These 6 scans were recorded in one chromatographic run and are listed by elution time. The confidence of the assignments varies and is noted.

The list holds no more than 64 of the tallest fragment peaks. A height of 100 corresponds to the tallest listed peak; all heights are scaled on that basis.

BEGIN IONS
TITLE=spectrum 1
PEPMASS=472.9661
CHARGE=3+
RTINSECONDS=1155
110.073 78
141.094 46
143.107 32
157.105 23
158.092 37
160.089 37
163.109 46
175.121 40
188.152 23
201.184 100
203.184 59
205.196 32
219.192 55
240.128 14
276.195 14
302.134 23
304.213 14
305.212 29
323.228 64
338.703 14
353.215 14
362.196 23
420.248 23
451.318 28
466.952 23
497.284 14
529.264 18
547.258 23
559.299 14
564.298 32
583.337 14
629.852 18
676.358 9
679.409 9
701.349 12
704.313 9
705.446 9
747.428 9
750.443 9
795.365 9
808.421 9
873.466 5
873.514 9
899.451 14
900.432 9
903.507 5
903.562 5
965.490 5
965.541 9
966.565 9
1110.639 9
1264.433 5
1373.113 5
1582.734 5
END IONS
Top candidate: none found

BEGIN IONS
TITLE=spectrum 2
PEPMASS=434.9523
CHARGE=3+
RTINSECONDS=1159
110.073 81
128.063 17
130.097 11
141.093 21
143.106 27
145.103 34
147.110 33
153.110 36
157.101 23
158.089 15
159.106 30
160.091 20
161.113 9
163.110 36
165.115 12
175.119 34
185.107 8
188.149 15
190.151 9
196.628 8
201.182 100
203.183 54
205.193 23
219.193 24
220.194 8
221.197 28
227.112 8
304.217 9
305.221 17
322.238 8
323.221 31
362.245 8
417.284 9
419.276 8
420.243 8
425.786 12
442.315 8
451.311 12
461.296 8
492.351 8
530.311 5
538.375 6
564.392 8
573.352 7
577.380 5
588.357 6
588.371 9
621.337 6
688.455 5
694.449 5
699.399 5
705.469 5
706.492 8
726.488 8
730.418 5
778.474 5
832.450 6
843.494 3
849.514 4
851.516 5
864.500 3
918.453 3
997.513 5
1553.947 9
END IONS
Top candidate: none found

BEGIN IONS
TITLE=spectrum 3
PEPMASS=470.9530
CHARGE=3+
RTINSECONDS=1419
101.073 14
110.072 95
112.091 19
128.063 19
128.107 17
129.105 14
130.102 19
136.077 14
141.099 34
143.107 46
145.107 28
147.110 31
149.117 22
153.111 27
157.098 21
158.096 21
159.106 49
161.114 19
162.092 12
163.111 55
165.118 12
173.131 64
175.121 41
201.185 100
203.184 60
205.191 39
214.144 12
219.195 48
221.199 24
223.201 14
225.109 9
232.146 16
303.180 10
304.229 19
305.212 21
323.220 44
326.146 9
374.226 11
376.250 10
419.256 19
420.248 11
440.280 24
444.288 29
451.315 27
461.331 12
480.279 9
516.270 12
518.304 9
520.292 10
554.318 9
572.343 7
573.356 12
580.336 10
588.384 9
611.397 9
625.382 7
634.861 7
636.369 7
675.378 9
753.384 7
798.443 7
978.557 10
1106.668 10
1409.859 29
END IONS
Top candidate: unknown

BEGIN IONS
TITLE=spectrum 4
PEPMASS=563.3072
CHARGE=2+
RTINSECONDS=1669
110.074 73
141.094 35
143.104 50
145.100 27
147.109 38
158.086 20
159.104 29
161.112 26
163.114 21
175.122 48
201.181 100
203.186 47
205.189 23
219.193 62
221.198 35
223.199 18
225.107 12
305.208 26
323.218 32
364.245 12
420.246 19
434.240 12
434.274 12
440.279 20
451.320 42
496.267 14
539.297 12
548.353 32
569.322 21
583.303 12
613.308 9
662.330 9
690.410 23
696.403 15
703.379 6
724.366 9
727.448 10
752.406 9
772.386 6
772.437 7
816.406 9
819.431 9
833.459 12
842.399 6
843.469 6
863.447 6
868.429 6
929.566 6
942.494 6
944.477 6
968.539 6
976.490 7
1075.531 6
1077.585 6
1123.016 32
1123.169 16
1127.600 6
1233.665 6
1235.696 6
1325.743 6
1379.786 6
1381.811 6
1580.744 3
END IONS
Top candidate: unassigned

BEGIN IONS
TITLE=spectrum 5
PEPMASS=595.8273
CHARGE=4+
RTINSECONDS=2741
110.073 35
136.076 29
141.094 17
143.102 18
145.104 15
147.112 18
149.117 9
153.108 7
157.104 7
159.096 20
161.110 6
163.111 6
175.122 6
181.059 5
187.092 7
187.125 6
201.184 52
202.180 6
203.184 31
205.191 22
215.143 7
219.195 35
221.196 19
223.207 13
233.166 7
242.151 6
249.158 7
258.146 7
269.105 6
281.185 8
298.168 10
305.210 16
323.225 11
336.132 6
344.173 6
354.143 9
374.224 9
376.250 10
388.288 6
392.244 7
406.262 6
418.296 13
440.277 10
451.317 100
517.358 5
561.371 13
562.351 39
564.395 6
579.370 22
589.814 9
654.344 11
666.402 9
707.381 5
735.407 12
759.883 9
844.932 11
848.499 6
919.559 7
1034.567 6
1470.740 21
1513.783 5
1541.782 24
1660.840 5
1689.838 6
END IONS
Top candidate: (+304.21)-SVTDSIRDEYAFLQK(+304.21)
ID confidence: 95%
Molecular formula: C92[13C]14H170N26[15N]2O33; Cleavages seen: 9 of 14; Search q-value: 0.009
Annotated peaks: {"451.32": "y1+ +K(+304.21)", "579.37": "y2+ +Q", "392.24": "b1+ +(+304.21)-S", "707.38": "b4+ +VTD", "589.81": "b8++", "654.34": "b9++ +E", "1470.74": "b10+ +Y", "1541.78": "b11+ +A", "844.93": "b12++ +F", "562.35": "y2-NH3+", "1513.78": "a11+", "136.08": "immonium Y", "305.21": "whole tag"}

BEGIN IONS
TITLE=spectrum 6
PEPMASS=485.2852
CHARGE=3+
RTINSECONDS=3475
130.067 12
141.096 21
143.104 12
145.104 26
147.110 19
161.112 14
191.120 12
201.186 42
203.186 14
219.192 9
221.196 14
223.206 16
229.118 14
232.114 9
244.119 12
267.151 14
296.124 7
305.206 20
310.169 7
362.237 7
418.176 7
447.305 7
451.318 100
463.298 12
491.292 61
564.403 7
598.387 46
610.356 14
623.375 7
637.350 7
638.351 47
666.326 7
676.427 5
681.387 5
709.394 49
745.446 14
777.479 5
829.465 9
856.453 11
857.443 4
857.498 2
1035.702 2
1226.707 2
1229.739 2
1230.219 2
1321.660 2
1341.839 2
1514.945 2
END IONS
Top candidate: (+304.21)-GEAFFFK(+304.21)
ID confidence: 35%
Annotated peaks: {"451.32": "y1+ +K(+304.21)", "598.39": "y2+ +F", "745.45": "y3+ +F", "362.24": "b1+ +(+304.21)-G", "709.39": "b4+ +EAF", "856.45": "b5+ +F", "681.39": "a4+"}

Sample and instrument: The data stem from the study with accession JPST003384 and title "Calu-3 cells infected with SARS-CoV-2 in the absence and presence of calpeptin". Biological source: Homo sapiens. The sample: strain: Calu-3; material: cells. The sample was digested using trypsin. Instrument: TripleTOF 5600.